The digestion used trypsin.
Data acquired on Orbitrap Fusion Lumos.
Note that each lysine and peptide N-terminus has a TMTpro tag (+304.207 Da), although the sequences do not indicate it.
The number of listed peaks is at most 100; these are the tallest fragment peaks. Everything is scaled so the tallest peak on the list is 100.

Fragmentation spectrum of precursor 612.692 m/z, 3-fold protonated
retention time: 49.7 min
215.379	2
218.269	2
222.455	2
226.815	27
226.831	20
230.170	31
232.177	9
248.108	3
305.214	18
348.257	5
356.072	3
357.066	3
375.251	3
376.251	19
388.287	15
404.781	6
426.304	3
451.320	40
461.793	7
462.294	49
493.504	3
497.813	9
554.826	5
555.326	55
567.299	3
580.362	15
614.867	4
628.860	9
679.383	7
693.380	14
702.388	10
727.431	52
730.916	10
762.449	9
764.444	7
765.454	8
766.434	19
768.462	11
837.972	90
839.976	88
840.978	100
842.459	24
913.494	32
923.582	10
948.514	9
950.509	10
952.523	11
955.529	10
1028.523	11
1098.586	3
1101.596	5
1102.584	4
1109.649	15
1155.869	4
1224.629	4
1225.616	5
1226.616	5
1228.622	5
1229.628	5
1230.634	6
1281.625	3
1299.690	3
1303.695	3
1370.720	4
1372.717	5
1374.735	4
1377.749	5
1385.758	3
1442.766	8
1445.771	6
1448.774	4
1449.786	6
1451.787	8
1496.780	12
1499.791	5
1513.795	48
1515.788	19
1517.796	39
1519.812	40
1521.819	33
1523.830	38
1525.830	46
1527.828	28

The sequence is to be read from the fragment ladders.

The neutral mass is 1835.054 Da for the 3+ precursor at m/z 612.692.

Starting from water plus a proton (19.018), the y series reads from the C-terminus:
y1 451.320: +432.302 = K(+304.21)
y2 580.362: +129.042 = E
y3 727.431: +147.069 = F
y4 842.459: +115.028 = D
y5 913.494: +71.035 = A
y6 1028.523: +115.029 = D
From the final y ion to the full peptide (MH+): 807.54 = maybe A + K(+304.21), after taking off the terminal +304.21; order not shown

b ladder, starting at 1.007 for a proton, read from the N-terminus:
b1 376.251: +375.244 = A with the terminal +304.21
b3 923.582: +547.331 = maybe D + K(+304.21); order not shown
b? 1109.649: +186.067 = maybe W, or A + D, or E + G; order not shown
b? 1385.758: +276.109 = maybe E + F; order not shown
Remaining mass between the last b ion and MH+ - H2O: 432.29 = K(+304.21)

Between the cleavages of b 376.251 and y 1028.523, by the precursor mass: 432.29 = K(+304.21)

Calculated mass 1835.061 Da; matched peptide AKDADFEK.

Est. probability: 0.99
Matched peaks: [(305.214, "tag ion"), (348.257, "a(1)"), (376.251, "b(1)"), (404.781, "b(2)++"), (451.320, "y(1)"), (462.294, "b(3)++"), (497.813, "b(4)++"), (555.326, "b(5)++"), (580.362, "y(2)"), (628.860, "b(6)++"), (693.380, "b(7)++"), (727.431, "y(3)"), (730.916, "y(7)++"), (842.459, "y(4)"), (913.494, "y(5)"), (923.582, "b(3)"), (1028.523, "y(6)"), (1109.649, "b(5)"), (1385.758, "b(7)")]